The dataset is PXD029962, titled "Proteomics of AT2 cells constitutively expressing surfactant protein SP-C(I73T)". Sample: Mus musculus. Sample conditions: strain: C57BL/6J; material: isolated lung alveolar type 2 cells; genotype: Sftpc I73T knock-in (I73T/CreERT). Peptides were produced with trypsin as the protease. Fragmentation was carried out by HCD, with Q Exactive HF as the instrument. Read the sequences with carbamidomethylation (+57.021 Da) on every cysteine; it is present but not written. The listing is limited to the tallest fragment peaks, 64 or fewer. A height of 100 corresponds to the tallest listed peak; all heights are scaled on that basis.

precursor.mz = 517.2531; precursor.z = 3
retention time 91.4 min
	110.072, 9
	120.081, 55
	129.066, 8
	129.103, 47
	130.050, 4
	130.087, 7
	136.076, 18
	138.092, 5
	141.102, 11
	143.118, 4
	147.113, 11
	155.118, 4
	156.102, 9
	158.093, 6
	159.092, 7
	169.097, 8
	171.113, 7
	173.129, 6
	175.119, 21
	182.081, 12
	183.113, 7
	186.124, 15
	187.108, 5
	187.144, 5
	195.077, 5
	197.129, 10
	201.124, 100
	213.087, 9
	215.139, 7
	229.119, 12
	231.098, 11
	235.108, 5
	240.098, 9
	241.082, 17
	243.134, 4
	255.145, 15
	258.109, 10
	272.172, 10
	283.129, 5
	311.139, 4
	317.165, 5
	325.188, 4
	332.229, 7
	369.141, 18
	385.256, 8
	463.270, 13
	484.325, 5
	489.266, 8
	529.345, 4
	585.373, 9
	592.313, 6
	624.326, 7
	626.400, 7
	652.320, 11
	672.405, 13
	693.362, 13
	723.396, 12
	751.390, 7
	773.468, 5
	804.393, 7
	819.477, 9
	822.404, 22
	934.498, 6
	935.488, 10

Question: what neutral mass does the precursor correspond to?
1548.737 Da = 3 × (m/z − 1.00728).

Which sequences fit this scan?
DLEEQIETEMGKK - 99%

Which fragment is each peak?
129.103 y1-H2O | 130.087 y1-NH3 | 147.113 y1 | 201.124 a2 | 229.119 b2 | 317.165 int. MGK | 332.229 y3 | 463.270 y4 | 592.313 y5 | 652.320 y11-H2O++ | 693.362 y6 | 804.393 y7-H2O | 822.404 y7 | 935.488 y8

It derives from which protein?
Coiled-coil domain-containing protein 22 (Ccdc22, Q9JIG7), residues 586 to 598.

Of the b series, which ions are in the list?
b2.

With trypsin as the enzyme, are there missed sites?
After K12; 1 in total.

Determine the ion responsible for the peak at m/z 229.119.
m/z 229.119 is due to b2, that is, the first 2 residues (DL), charge 1+.